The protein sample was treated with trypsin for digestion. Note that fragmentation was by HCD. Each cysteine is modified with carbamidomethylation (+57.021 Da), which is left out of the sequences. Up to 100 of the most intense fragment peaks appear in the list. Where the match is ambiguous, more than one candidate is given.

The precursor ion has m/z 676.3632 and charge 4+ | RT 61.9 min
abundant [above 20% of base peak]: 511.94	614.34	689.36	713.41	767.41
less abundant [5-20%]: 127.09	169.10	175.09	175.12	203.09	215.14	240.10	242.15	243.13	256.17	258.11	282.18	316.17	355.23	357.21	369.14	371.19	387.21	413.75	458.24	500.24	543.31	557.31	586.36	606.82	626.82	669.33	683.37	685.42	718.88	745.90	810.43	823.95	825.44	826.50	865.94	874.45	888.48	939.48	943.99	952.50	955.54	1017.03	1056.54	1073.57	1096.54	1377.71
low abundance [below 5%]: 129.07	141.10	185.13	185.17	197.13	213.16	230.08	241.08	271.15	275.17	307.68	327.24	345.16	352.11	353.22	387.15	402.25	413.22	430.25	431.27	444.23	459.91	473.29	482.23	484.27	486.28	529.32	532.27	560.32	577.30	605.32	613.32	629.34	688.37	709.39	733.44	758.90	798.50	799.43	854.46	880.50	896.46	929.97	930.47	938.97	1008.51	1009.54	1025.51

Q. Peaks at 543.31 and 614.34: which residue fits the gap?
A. The distance between the peaks is 71.03, which fits the residue mass of alanine (A), 71.04.

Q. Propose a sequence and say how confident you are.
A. RAMLAAVLEQELPALAENLHQEQK
P(correct): 99%

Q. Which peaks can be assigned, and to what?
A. 242.15 [internal AAV] | 256.17 [internal LAA] | 275.17 [y2] | 282.18 [internal LPA] | 307.68 [b6++] | 316.17 [internal AML] | 353.22 [internal PALA] | 355.23 [internal LAAV] | 357.21 [b7++] | 369.14 [internal EQE-H2O] | 371.19 [internal LEQ] | 387.15 [internal EQE] | 387.21 [internal AMLA] | 413.75 [b8++] | 459.91 [y12+++] | 500.24 [internal LEQE] | 532.27 [y4] | 543.31 [b5] | 605.32 [y10++] | 606.82 [b11++] | 614.34 [b6] | 669.33 [y5] | 685.42 [a7] | 689.36 [y12++] | 713.41 [b7] | 745.90 [y13++] | 798.50 [a8] | 810.43 [y14++] | 826.50 [b8] | 865.94 [y15-NH3++] | 874.45 [y15++] | 896.46 [y7] | 929.97 [y16-H2O++] | 930.47 [y16-H2O++ M+1] | 938.97 [y16++] | 939.48 [y16++ M+1] | 952.50 [b18-NH3++] | 955.54 [b9] | 1025.51 [y8] | 1096.54 [y9] | 1377.71 [y12]

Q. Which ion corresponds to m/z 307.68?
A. The m/z 307.68 peak is b6++, meaning the first 6 residues (RAMLAA), charge 2+.

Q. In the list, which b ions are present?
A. b5, b6, b7, b8, b9 and b11.